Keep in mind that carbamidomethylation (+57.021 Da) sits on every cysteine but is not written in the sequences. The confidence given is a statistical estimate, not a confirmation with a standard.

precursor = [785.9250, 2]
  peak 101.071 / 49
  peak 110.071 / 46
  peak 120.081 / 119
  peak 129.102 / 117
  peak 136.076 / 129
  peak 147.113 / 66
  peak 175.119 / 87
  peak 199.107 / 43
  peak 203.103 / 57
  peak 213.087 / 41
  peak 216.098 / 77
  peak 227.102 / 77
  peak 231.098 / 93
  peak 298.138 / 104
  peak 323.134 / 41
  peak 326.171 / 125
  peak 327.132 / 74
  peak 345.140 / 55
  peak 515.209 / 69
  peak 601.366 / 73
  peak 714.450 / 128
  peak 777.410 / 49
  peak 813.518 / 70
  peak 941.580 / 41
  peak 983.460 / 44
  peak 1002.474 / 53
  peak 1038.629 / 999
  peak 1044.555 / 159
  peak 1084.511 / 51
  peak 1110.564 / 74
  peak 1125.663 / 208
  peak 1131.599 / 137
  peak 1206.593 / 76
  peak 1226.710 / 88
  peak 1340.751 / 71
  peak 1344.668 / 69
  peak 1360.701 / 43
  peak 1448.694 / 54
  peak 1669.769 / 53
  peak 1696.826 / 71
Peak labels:
* 101.071 = Imm-Q
* 175.119 = y1
* 203.103 = a2
* 213.087 = b2-H2O
* 216.098 = int. NT
* 231.098 = b2
* 327.132 = b3-H2O
* 345.140 = b3
* 515.209 = b5-H2O
* 601.366 = y5
* 714.450 = y6
* 777.410 = precursor-NH3++
* 813.518 = y7
* 941.580 = y8
* 1038.629 = y9
* 1125.663 = y10
* 1226.710 = y11
* 1340.751 = y12
Top candidate: TENTSPQVIVDVIR 99%
Theoretical neutral mass: 1569.8362 Da | Error: -0.5 ppm | Share of listed intensity explained: 57% | Cleavages seen: 9 of 13 | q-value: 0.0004 | Precursor neutral mass: 1569.835 Da | Stretches of unproven order: T1-E2, V10-I13

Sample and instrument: The sample derives from Nicotiana benthamiana. The enzyme used for digestion was trypsin. Fragment m/z values are singly charged equivalents where a charge could be assigned, and as recorded otherwise.